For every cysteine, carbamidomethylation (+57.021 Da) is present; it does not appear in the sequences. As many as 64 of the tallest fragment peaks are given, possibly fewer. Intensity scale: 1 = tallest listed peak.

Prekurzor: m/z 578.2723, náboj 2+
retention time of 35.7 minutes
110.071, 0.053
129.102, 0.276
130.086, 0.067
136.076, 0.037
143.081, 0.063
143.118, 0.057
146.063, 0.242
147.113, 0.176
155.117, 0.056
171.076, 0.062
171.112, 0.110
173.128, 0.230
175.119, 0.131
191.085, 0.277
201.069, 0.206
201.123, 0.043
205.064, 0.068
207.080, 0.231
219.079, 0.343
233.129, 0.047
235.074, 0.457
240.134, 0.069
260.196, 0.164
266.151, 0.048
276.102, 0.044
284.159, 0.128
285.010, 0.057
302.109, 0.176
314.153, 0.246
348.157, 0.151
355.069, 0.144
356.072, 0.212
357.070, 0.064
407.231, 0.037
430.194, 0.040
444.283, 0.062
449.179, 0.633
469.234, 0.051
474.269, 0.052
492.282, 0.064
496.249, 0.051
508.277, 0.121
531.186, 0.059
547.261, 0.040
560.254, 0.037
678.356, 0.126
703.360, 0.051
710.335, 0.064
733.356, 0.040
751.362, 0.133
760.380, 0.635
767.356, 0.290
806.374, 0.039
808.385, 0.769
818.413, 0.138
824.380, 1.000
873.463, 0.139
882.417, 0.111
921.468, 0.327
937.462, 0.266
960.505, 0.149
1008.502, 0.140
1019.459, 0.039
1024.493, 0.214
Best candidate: MSLGGSDTM(+15.99)LK, probability 0.99
Modifications: oxidation on M9
Precursor mass error: -1.0 ppm
Intensity explained: 44%
Bond coverage: 9 of 10
Organism: Homo sapiens
Order not fixed by the main ion series: S6-D7
Matched peaks: y1 (147.113); y2 (260.196); y3 (407.231); y4 (508.277); y6 (710.335); y7 (767.356); y8 (824.380); y9 (937.462); y9++ (469.234); y10 (1024.493); b2 (219.079); y1-H2O (129.102); y1-NH3 (130.086); y4-CH4SO (444.283); y7-CH4SO (703.360); y8-CH4SO (760.380); y8-H2O (806.374); y9-CH4SO (873.463); b2-H2O (201.069); b3-H2O (314.153); a2 (191.085)

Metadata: The sample material stems from Homo sapiens. Enzyme used for proteolysis: trypsin. Fragmentation | HCD.